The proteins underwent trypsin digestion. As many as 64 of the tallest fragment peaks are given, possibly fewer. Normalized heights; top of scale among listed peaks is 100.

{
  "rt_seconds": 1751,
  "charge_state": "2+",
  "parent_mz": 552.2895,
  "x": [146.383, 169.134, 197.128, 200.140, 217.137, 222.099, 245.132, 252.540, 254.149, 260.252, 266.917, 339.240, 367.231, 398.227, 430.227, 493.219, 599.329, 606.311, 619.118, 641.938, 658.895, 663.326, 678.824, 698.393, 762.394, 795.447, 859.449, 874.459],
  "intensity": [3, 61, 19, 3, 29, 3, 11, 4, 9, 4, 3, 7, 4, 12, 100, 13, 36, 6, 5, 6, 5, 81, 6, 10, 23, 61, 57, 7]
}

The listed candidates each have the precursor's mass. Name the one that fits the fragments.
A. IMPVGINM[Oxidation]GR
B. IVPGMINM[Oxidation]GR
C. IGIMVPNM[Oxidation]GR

A. How many b and y ions does each candidate match? 6 for A, 3 for B and 1 for C.

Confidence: 99%
Annotated peaks: 493.219: y4; 663.326: y6; 762.394: y7; 859.449: y8; 430.227: y8++; 245.132: b2; 599.329: y6-CH4SO; 698.393: y7-CH4SO; 795.447: y8-CH4SO; 398.227: y8-CH4SO++; 217.137: a2; 169.134: PV-CO internal; 197.128: PV internal; 254.149: PVG internal